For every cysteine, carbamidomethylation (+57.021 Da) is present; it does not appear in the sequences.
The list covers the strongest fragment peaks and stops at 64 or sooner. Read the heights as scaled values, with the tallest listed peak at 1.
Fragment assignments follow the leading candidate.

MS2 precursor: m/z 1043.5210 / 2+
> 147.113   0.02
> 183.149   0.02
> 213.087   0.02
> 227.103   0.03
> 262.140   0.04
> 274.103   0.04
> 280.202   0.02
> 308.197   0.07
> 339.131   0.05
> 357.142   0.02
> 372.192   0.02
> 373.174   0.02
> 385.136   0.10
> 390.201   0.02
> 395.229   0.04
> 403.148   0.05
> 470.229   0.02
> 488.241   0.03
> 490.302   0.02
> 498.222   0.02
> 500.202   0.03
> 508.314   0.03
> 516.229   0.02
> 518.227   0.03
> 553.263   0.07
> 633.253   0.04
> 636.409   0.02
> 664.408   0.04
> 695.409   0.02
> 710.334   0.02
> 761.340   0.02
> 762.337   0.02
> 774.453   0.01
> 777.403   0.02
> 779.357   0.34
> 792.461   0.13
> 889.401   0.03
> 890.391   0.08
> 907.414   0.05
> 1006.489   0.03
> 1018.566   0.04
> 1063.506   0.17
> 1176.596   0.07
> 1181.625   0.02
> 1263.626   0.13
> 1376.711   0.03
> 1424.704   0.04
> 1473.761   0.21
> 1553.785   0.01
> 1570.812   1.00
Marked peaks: 147.113 y1 +K | 262.140 y2 +D | 390.201 y3 +Q | 553.263 y4 +Y | 779.357 y6 +PE | 907.414 y7 +Q | 1006.489 y8 +V | 1063.506 y9 +G | 1176.596 y10 +L | 1263.626 y11 +S | 1376.711 y12 +I | 1473.761 y13 +P | 1570.812 y14 +P | 403.148 b4 | 516.229 b5 +L | 710.334 b7 +PP | 372.192 y3-H2O | 373.174 y3-NH3 | 761.340 y6-H2O | 762.337 y6-NH3 | 889.401 y7-H2O | 890.391 y7-NH3 | 1553.785 y14-NH3 | 777.403 y14-NH3^2 | 213.087 b2-H2O | 385.136 b4-H2O | 498.222 b5-H2O | 227.103 internal PE | 274.103 internal TGD | 308.197 internal LPP | 395.229 internal PPIS | 508.314 internal PPISL | 518.227 internal QPEY | 633.253 internal PEYQD
Putative IDs:
- ETGDLPPISLGVQPEYQDK, 99%
Modifications: none; Calculated mass: 2085.0266 Da; Precursor mass error: +0.4 ppm; Matched intensity: 85%; Bond coverage: 14 of 18; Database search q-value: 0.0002; Source protein: M-AAA protease-interacting protein 1, mitochondrial (LOC113499158, A0A7E5W452); Species: Trichoplusia ni; Neutral mass: 2085.027 Da; Residues whose order the peaks leave open: E1-D4, P14-E15

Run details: Organisms in this study: Spodoptera frugiperda and Trichoplusia ni. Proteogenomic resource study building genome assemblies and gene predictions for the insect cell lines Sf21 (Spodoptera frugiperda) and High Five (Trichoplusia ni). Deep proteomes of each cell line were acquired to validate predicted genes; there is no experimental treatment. Sample details: strain: High Five; material: cells; extract: tryptic peptides, high pH reversed-phase prefractionated; method: MaxQuant Andromeda peak list, HCD FTMS. Protease for the digest: trypsin. Note that fragments of known charge are reported as if singly charged.